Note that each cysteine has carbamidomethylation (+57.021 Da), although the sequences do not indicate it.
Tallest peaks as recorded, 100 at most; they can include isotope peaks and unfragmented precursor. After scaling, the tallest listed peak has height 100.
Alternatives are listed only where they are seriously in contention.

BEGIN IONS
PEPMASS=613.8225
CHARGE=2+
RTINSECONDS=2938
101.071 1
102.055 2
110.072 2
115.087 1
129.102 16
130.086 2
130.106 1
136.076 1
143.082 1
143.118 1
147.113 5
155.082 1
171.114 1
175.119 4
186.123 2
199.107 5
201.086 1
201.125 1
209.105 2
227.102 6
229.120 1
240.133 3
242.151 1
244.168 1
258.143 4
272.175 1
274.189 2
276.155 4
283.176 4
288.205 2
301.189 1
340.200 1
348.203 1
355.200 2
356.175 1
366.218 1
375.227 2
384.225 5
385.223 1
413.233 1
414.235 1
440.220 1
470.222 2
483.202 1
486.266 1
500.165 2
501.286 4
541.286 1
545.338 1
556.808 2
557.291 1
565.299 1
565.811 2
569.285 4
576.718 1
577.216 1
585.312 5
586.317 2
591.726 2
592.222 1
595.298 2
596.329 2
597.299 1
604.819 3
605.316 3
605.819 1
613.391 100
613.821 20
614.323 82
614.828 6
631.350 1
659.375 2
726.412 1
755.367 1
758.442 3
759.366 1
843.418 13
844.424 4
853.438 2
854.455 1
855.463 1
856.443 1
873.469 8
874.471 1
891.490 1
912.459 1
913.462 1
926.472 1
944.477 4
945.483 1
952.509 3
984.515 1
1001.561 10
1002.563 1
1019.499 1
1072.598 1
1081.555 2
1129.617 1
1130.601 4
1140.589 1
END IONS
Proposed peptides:
#1 PGKTPDEVEVR [confident]
Chemical formula: C52H87N15O19 | Monoisotopic mass: 1225.6303 Da | Intensity explained: 17% | Precursor neutral mass: 1225.630 Da | Cleavage: one end was not made by the enzyme | Stretches of unproven order: P5-D6, E7-E9
Assigned peaks: 102.055 = imm(E), 155.082 = b2+, 175.119 = y1+, 274.189 = y2+, 283.176 = b3+, 366.218 = b4-H2O+, 384.225 = b4+, 385.223 = y3-H2O+, 565.299 = y10++, 604.819 = p-H2O++, 605.316 = p-H2O++ isotope, 605.819 = p-H2O++ 2nd isotope, 613.821 = p++, 631.350 = y5+, 843.418 = y7+, 844.424 = y7+ isotope, 926.472 = y8-H2O+, 944.477 = y8+, 945.483 = y8+ isotope

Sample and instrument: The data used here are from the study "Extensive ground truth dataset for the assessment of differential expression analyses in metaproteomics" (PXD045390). The protease used was trypsin. Instrument and fragmentation method: Orbitrap Exploris 480, HCD.